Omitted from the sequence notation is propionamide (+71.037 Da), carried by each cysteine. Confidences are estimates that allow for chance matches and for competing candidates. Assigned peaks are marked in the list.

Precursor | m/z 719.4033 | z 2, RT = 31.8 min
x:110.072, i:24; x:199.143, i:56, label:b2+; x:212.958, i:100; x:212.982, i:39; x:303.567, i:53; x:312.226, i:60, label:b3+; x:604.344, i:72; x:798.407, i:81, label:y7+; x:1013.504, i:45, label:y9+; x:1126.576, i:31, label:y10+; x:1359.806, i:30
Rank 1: VVLINTPPGDREK
Match confidence: 90%
PTMs: none; Monoisotopic mass: 1436.7987 Da; Cleavages seen: 4 of 12; Precursor neutral mass: 1436.792 Da; Residues the ladder does not order: N5-T6, P7-K13

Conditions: The specimen is from Bos taurus. Recorded for this sample: strain: German Holstein; material: kidney cortex and medulla; medium: total mixed ration, 15% crude protein. The proteins were cleaved with trypsin. Spectra were acquired on Q Exactive HF.